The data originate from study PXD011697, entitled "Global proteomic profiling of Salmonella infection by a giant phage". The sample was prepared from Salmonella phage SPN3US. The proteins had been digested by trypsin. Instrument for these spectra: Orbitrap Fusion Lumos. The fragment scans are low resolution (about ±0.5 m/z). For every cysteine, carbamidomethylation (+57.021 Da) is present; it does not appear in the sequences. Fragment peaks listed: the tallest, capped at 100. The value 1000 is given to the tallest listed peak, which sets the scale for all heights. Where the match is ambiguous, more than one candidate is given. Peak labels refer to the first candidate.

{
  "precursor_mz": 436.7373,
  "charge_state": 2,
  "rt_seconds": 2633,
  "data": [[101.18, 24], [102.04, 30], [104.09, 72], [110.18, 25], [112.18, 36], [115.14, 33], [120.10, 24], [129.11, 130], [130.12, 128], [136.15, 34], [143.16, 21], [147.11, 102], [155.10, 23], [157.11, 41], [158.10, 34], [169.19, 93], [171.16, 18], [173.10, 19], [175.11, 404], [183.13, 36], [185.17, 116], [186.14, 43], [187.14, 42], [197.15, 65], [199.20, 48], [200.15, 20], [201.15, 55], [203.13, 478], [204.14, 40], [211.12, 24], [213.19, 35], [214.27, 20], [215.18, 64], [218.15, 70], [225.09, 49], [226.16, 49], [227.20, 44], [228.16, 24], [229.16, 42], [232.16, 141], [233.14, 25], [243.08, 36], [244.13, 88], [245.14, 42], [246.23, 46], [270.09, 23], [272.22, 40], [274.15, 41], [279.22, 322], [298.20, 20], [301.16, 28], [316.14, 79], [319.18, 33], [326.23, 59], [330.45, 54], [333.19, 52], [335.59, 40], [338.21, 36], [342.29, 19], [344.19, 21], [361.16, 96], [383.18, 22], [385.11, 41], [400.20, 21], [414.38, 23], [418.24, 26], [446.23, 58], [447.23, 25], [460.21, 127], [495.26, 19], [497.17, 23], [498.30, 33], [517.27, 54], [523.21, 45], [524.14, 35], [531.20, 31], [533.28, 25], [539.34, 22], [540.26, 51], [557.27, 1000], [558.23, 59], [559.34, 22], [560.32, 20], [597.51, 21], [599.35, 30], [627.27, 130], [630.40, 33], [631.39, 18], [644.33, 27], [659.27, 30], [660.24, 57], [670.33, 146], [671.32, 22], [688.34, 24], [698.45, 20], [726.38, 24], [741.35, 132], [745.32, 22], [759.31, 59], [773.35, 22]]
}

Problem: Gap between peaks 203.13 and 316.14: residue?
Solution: The gap equals 113.01 and corresponds to leucine or isoleucine (L/I), which has a residue mass of 113.08.

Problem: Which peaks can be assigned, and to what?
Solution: y2 +GR (232.16), y3 +E (361.16), y4 +V (460.21), y5 +P (557.27), y5 2+ (279.22), y6 +L (670.33), y7 +A (741.35), b2 +MA (203.13), b3 +L (316.14), y1-H2O (157.11), y5-NH3 (540.26), b2-H2O (185.17), b3-H2O (298.20), y1 or a2 (175.11), y5 isotope (558.23), y6 isotope (671.32)

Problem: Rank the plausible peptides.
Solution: MALPVEGR (0.99)

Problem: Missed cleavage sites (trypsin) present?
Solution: There are none.